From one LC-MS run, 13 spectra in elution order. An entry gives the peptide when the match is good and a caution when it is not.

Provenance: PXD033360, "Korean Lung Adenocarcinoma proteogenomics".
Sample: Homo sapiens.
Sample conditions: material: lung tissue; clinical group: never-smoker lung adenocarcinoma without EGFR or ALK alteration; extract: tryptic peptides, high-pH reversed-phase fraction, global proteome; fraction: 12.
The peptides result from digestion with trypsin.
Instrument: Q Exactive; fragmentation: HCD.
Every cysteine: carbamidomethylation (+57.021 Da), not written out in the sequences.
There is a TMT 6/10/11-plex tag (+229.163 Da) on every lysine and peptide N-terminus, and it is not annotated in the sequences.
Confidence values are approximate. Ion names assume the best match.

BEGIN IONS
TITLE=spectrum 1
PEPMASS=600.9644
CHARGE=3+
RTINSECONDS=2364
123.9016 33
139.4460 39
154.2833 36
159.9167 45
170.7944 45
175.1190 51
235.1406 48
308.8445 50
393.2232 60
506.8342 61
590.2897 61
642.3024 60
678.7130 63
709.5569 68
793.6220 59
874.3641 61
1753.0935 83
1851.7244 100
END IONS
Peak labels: nothing assigned
Proposed sequence: unassigned

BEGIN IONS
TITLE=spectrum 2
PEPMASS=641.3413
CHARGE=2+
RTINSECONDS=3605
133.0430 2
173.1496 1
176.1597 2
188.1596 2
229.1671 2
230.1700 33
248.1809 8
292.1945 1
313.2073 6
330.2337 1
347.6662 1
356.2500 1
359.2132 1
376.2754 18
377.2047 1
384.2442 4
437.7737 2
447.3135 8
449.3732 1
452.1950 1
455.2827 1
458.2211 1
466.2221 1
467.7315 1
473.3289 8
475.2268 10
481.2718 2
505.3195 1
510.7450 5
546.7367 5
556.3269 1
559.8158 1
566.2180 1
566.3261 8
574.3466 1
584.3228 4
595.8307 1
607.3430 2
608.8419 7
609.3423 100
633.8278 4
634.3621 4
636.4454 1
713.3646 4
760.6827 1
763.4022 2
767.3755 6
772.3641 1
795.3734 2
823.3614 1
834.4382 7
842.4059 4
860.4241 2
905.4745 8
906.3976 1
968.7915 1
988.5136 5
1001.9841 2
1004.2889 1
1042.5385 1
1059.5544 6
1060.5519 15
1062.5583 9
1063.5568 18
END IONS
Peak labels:
whole tag	230.1700
y1	376.2754
b1	377.2047
b2-CH4SO	384.2442
b3-CH4SO	455.2827
y2	505.3195
b4-CH4SO	584.3228
precursor-CH4SO^2+	609.3423
y3	634.3621
b5-CH4SO	713.3646
y4	763.4022
y5	834.4382
b6-CH4SO	842.4059
y6	905.4745
b6	906.3976
Proposed sequence: M[Oxidation]AAEEEK
Estimated probability: 0.90
Chemical formula: C48[13C]8H94N10[15N]2O19S
Cleavages seen: 6 of 6
Taxon: Homo sapiens
Order not shown by the fragments: none

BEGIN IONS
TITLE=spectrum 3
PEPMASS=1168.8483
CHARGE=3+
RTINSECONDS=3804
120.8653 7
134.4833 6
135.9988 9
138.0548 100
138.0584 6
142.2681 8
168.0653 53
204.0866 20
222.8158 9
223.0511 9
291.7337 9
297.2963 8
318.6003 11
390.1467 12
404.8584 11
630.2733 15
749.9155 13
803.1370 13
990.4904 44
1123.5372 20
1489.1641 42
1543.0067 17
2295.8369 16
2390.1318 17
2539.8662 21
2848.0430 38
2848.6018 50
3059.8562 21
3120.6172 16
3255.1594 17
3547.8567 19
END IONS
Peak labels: nothing assigned
Proposed sequence: not identified

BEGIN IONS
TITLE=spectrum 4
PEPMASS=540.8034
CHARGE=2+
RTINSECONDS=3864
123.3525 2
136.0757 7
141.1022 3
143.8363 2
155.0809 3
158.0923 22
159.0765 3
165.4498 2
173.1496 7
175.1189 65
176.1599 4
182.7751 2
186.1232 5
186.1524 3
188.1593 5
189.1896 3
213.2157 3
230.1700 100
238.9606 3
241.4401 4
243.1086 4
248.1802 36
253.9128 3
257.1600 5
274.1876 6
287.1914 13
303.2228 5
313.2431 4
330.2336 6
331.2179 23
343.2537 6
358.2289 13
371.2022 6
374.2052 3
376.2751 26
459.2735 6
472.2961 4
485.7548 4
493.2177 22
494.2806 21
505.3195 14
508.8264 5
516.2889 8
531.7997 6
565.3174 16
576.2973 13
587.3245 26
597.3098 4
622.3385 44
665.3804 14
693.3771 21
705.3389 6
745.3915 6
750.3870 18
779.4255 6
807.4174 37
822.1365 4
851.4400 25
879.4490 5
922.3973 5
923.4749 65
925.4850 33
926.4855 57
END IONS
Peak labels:
Imm-Y	136.0757
y1-NH3	158.0923
y1	175.1189
whole tag	230.1700
GAN internal	243.1086
y2-NH3	257.1600
y2	274.1876
a1	303.2228
b1	331.2179
y3-NH3	371.2022
b2	494.2806
y5	516.2889
precursor-H2O^2+	531.7997
b3	565.3174
y6	587.3245
b4	622.3385
a5	665.3804
b5	693.3771
y7	750.3870
a6	779.4255
b6	807.4174
Proposed sequence: TYAGANVR
Estimated probability: 0.99
Chemical formula: C44[13C]4H78N13[15N]O14
Cleavages seen: 7 of 7
Taxon: Homo sapiens
Order not shown by the fragments: none

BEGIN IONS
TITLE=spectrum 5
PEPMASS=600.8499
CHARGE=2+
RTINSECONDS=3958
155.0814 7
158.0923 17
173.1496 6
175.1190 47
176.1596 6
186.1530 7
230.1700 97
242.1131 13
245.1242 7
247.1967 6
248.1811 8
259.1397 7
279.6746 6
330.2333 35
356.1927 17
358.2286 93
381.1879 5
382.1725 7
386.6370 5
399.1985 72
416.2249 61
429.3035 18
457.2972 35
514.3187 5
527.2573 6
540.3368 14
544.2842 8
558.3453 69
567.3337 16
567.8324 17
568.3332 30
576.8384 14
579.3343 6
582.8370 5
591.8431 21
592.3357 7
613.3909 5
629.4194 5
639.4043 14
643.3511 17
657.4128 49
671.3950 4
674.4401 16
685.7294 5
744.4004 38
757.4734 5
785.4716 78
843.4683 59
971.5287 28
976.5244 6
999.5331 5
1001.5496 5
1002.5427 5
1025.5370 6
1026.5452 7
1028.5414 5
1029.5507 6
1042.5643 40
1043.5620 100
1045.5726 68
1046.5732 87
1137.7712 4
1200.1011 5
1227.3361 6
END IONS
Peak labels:
PG internal	155.0814
y1-NH3	158.0923
y1	175.1190
whole tag	230.1700
PGS internal	242.1131
y2-NH3	245.1242
a1	330.2333
b1	358.2286
y4-NH3	399.1985
y4	416.2249
a2	429.3035
b2	457.2972
y5-NH3	527.2573
b3-H2O	540.3368
y5	544.2842
b3	558.3453
precursor-H2O^2+	591.8431
precursor-NH3^2+	592.3357
a4	629.4194
b4-H2O	639.4043
y6	643.3511
b4	657.4128
y7	744.4004
a5	757.4734
b5	785.4716
y8	843.4683
Proposed sequence: QVTVQPGSR
Estimated probability: 0.99
Chemical formula: C48[13C]4H90N15[15N]O16
Cleavages seen: 6 of 8
Taxon: Homo sapiens
Order not shown by the fragments: P6-S8

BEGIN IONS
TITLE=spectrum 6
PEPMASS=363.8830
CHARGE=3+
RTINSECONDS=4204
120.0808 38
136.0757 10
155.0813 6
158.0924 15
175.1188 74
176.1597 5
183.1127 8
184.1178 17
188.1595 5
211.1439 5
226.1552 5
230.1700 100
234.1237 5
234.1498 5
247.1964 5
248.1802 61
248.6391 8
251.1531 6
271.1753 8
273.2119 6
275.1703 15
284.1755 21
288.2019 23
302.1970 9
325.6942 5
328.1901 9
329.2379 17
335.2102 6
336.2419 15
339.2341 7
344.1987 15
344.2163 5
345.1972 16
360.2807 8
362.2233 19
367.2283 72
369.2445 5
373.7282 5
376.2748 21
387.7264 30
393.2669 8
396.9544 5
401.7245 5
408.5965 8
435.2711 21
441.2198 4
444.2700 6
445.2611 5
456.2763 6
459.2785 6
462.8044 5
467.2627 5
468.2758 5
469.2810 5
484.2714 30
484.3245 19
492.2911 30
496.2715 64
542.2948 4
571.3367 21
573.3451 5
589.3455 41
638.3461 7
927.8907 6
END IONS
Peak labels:
Imm-F	120.0808
y1-NH3	158.0924
y1	175.1188
whole tag	230.1700
b2^2+	251.1531
y2-NH3	271.1753
y2	288.2019
b4^2+	328.1901
b1	345.1972
b5^2+	401.7245
y3	435.2711
b2-NH3	484.2714
y4	492.2911
y5	589.3455
b4-NH3	638.3461
Proposed sequence: DRPGFIR
Estimated probability: 0.98
Chemical formula: C46[13C]4H81N14[15N]O12
Cleavages seen: 6 of 6
Order not shown by the fragments: none

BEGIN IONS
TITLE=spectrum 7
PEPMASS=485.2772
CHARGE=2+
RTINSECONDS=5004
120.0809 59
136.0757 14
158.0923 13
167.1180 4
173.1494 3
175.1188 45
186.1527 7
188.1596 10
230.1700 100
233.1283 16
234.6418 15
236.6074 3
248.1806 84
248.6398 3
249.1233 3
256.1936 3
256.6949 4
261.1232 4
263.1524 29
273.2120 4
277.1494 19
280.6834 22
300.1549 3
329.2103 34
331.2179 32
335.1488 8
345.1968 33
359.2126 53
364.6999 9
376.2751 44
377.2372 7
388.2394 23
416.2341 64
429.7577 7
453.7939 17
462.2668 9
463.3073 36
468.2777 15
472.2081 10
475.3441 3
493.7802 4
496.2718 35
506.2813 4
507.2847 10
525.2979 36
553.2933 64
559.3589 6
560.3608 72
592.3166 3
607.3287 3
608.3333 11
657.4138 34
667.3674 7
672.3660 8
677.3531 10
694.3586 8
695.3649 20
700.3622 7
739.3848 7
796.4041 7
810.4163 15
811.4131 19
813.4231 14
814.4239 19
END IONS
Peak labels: nothing assigned
Proposed sequence: not identified

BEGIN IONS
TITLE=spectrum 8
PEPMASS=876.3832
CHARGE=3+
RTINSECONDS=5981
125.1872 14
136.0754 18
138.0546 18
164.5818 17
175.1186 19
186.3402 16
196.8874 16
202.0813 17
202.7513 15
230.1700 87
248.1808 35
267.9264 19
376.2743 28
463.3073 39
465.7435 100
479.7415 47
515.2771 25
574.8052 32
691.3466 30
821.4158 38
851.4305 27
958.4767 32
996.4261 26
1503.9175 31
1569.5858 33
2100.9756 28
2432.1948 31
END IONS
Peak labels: nothing assigned
Proposed sequence: no reliable match

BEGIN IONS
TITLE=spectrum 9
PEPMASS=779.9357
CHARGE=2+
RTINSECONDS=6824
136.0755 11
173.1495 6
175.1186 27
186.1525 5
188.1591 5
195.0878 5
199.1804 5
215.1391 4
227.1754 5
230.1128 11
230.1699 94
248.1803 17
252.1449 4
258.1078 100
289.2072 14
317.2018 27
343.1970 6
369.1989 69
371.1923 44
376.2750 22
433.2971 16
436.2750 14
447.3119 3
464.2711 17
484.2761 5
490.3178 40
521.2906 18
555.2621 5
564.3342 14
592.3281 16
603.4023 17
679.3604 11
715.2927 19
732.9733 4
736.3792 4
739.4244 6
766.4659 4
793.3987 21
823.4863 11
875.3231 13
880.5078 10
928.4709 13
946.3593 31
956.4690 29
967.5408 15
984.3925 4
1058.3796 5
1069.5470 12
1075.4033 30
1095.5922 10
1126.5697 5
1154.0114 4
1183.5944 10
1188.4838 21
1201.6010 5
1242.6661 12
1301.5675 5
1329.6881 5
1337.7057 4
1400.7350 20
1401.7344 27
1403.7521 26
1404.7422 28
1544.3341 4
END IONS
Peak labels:
Imm-Y	136.0755
whole tag	230.1699
a1	289.2072
b1	317.2018
y1	376.2750
y2	433.2971
a2	436.2750
b2	464.2711
y8^2+	484.2761
y3	490.3178
b3	521.2906
a4	564.3342
b4	592.3281
y4	603.4023
b5	679.3604
b6	736.3792
y5	766.4659
b7	793.3987
y6	823.4863
y7	880.5078
a8	928.4709
b8	956.4690
y8	967.5408
b9	1069.5470
y10	1095.5922
b10	1126.5697
b11	1183.5944
y11	1242.6661
Proposed sequence: SFGASGGYIGGK
Estimated probability: 0.99
Chemical formula: C65[13C]8H113N15[15N]2O20
Cleavages seen: 11 of 11
Taxon: Homo sapiens
Order not shown by the fragments: none

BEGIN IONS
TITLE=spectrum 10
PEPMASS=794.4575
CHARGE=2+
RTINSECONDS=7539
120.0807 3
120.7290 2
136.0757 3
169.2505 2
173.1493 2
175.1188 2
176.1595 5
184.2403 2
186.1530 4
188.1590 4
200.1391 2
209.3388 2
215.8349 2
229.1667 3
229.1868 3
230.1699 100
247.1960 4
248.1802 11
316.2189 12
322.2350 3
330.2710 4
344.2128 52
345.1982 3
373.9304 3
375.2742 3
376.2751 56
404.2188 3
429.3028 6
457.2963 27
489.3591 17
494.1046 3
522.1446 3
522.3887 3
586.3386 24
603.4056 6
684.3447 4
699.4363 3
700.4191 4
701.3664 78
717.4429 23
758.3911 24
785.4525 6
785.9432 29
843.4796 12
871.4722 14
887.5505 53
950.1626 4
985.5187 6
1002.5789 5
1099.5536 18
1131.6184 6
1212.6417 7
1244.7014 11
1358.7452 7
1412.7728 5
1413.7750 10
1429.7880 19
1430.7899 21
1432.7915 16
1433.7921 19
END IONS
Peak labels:
whole tag	230.1699
a1	316.2189
b1	344.2128
y1	376.2751
a2	429.3028
b2	457.2963
y2	489.3591
b3	586.3386
y3	603.4056
b4-NH3	684.3447
y4-H2O	699.4363
y4-NH3	700.4191
b4	701.3664
y4	717.4429
b5	758.3911
precursor-H2O^2+	785.4525
precursor-NH3^2+	785.9432
a6	843.4796
b6	871.4722
y6	887.5505
b7	985.5187
y7	1002.5789
b8	1099.5536
y8	1131.6184
b9	1212.6417
y9	1244.7014
Proposed sequence: NLEDGINNLK
Estimated probability: 0.99
Chemical formula: C63[13C]8H120N16[15N]2O22
Cleavages seen: 9 of 9
Taxon: Homo sapiens
Order not shown by the fragments: none

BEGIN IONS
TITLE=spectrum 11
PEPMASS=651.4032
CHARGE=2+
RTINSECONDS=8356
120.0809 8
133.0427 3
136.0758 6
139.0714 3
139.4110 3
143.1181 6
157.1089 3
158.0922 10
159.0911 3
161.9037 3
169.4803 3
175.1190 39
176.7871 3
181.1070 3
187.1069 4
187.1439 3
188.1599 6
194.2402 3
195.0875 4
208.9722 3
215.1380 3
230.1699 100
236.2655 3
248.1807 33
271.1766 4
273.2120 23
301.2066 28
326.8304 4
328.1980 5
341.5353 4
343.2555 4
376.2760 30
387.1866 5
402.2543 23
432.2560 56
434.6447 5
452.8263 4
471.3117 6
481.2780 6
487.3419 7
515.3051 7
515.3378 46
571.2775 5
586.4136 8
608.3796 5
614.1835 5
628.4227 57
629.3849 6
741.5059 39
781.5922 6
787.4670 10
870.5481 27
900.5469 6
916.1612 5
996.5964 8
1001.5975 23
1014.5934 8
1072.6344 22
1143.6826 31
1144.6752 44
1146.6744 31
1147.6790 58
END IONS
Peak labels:
y1-H2O	157.1089
y1-NH3	158.0922
y1	175.1190
TL-CO internal	187.1439
TL internal	215.1380
whole tag	230.1699
y2-NH3	271.1766
a1	273.2120
b1	301.2066
y3-NH3	328.1980
LESG internal	387.1866
b2	402.2543
y4	432.2560
a3	487.3419
b3	515.3378
b4	628.4227
b5	741.5059
y7	787.4670
b6	870.5481
y8	900.5469
b8-H2O	996.5964
y9	1001.5975
b8	1014.5934
Proposed sequence: ATLLLESGIR
Estimated probability: 0.99
Chemical formula: C55[13C]4H105N14[15N]O17
Cleavages seen: 8 of 9
Taxon: Homo sapiens
Order not shown by the fragments: S7-G8

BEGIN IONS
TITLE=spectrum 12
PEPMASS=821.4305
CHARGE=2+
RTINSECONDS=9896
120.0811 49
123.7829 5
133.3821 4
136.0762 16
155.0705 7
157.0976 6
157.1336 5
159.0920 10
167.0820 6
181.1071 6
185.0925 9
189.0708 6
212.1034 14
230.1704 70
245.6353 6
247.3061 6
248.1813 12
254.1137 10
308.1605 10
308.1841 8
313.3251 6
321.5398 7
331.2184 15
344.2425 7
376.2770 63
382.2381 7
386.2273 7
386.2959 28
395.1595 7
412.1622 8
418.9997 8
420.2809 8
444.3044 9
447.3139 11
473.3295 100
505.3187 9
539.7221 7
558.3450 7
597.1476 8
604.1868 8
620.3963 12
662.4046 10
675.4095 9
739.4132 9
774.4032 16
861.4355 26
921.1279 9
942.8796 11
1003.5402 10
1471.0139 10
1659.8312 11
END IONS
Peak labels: nothing assigned
Proposed sequence: no peptide assigned

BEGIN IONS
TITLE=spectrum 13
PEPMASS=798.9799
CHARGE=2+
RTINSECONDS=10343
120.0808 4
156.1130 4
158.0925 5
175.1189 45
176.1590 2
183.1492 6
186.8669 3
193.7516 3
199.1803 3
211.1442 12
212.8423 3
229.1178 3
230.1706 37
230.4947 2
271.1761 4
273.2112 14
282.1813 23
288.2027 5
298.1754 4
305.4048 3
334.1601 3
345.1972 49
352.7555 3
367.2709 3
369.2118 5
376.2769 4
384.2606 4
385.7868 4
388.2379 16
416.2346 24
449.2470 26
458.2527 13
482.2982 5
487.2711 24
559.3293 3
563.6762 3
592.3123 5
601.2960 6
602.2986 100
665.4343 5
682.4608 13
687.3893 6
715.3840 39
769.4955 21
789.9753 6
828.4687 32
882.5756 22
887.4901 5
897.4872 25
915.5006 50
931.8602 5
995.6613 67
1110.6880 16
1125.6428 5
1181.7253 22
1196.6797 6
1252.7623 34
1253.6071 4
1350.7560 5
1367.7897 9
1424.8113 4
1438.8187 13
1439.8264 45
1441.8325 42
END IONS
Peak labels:
y1-NH3	158.0925
y1	175.1189
PL-CO internal	183.1492
PL internal	211.1442
DL internal	229.1178
whole tag	230.1706
y2-NH3	271.1761
PLA internal	282.1813
y2	288.2027
LSP internal	298.1754
b1	345.1972
SPLA internal	369.2118
y3-NH3	384.2606
a2	388.2379
b2	416.2346
b3	487.2711
b4	602.2986
y6-NH3	665.4343
y6	682.4608
a5	687.3893
b5	715.3840
y7	769.4955
precursor-H2O^2+	789.9753
b6	828.4687
y8	882.5756
b7-H2O	897.4872
b7	915.5006
y9	995.6613
y10	1110.6880
b9	1125.6428
y11	1181.7253
b10	1196.6797
y12	1252.7623
Proposed sequence: DAADLLSPLALLR
Estimated probability: 0.99
Chemical formula: C69[13C]4H126N17[15N]O21
Cleavages seen: 11 of 12
Taxon: Homo sapiens
Order not shown by the fragments: P8-L9